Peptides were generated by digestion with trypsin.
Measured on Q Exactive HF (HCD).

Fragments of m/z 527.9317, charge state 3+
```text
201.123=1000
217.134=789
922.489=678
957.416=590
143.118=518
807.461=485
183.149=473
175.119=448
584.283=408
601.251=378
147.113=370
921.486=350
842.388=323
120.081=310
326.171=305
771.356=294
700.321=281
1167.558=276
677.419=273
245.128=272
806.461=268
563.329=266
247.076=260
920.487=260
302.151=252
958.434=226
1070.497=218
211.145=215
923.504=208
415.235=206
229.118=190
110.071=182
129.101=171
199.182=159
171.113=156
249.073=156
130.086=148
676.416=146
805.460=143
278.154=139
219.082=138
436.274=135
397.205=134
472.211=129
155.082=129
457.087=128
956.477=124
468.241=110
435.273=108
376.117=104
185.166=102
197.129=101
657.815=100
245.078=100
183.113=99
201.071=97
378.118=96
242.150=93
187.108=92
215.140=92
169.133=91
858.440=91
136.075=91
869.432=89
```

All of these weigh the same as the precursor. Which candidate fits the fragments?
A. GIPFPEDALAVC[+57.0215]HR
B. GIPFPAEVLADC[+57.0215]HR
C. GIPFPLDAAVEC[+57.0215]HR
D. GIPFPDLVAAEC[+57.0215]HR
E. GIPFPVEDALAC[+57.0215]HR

C, sequence GIPFPLDAAVEC[+57.0215]HR.

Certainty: 0.99
Peak annotations: 175.119: y1 +R; 472.211: y3 +C[+57.0215]H; 601.251: y4 +E; 700.321: y5 +V; 771.356: y6 +A; 842.388: y7 +A; 957.416: y8 +D; 1070.497: y9 +L; 1167.558: y10 +P; 584.283: y10²⁺; 657.815: y11²⁺ +F; 171.113: b2 +GI; 415.235: b4 +PF; 143.118: a2; 242.150: int AAV; 326.171: int PLD; 397.205: int PLDA; 110.071: immonium H; 120.081: immonium F